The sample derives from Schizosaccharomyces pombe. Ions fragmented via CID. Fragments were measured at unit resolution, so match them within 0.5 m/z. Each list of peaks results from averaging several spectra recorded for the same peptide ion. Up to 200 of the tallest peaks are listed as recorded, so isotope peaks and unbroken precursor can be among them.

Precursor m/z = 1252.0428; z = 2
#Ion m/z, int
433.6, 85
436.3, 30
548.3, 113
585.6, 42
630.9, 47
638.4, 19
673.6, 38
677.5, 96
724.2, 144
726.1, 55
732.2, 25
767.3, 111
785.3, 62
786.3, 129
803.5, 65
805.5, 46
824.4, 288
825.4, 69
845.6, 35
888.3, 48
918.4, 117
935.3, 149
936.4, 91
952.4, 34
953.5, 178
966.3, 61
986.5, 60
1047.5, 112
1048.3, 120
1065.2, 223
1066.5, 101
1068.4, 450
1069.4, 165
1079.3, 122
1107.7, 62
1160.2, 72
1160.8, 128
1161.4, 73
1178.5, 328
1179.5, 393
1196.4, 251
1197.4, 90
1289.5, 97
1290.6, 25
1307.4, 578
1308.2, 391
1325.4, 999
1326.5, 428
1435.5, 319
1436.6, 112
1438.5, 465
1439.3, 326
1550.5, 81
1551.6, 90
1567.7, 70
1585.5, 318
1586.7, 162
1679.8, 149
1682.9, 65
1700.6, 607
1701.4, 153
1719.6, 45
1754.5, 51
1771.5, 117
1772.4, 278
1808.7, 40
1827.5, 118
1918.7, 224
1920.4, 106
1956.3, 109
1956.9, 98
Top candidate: AGVIDEFADFIEQDEFEDEER
Probability: 0.99
Elemental formula: C109H155N25O43
Theoretical neutral mass: 2502.0711 Da
Protein's organism: Schizosaccharomyces pombe
Peak annotations:
mz,ion
548.3,y4
732.2,b7
785.3,b8-H2O
786.3,b8-NH3
803.5,b8
824.4,y6
825.4,y6 M+1
918.4,b9
935.3,y7-H2O
936.4,y7-H2O M+1
953.5,y7
1047.5,b10-H2O
1065.2,b10
1068.4,y8
1069.4,y8 M+1
1161.4,b11-NH3
1178.5,b11
1196.4,y9
1197.4,y9 M+1
1289.5,b12-H2O
1290.6,b12-H2O M+1
1307.4,b12
1325.4,y10
1326.5,y10 M+1
1435.5,b13
1436.6,b13 M+1
1438.5,y11
1439.3,y11 M+1
1550.5,b14
1551.6,b14 M+1
1567.7,y12-H2O
1585.5,y12
1586.7,y12 M+1
1679.8,b15
1700.6,y13
1701.4,y13 M+1
1754.5,y14-NH3
1771.5,y14
1808.7,b16-H2O
1918.7,y15